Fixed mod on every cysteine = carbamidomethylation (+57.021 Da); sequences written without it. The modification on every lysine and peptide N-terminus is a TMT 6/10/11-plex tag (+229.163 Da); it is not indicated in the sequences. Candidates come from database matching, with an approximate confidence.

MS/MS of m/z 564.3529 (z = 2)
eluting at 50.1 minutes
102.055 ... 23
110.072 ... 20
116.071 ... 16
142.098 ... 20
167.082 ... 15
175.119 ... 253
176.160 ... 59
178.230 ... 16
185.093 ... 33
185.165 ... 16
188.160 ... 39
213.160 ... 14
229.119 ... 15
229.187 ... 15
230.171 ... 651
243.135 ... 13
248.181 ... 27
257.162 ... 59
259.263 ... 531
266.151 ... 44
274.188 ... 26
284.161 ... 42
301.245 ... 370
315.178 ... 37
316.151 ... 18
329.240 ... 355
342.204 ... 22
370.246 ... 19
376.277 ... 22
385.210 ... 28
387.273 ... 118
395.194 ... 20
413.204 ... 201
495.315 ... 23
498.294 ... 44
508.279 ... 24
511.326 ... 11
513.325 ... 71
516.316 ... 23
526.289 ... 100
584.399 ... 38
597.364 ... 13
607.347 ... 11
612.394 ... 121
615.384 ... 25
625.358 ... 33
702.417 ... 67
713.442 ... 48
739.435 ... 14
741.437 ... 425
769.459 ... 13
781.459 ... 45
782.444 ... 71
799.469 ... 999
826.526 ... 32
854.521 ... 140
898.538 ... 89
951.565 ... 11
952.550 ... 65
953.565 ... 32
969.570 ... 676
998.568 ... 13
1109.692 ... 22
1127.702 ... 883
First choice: VPSVEIVR
Reliability: 0.99
Monoisotopic mass: 1126.6913 Da | Measured neutral mass: 1126.691 Da | Order not shown by the fragments: none
Fragment matches: Imm-E = 102.055 | PS-H2O internal = 167.082 | y(1) = 175.119 | PS internal = 185.093 | IV-CO internal = 185.165 | IV internal = 213.160 | VE internal = 229.119 | whole tag = 230.171 | EI internal = 243.135 | y(2)-NH3 = 257.162 | PSV-H2O internal = 266.151 | y(2) = 274.188 | PSV internal = 284.161 | a(1) = 301.245 | SVE internal = 316.151 | b(1) = 329.240 | VEI internal = 342.204 | y(3)-NH3 = 370.246 | y(3) = 387.273 | PSVE internal = 413.204 | b(3)-H2O = 495.315 | b(3) = 513.325 | y(4) = 516.316 | PSVEI internal = 526.289 | a(4) = 584.399 | b(4) = 612.394 | y(5) = 615.384 | PSVEIV internal = 625.358 | y(6) = 702.417 | a(5) = 713.442 | b(5) = 741.437 | y(7)-H2O = 781.459 | y(7)-NH3 = 782.444 | y(7) = 799.469 | a(6) = 826.526 | b(6) = 854.521 | prec = 1127.702

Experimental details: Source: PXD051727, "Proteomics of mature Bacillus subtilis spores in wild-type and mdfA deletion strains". Organism of origin: Bacillus subtilis PY79. Experimental condition: strain: PY79; material: mature spores; extract: high pH reversed-phase peptide fraction; fraction: 4. Protein cleavage by trypsin. The mass spectrometer was Orbitrap Fusion.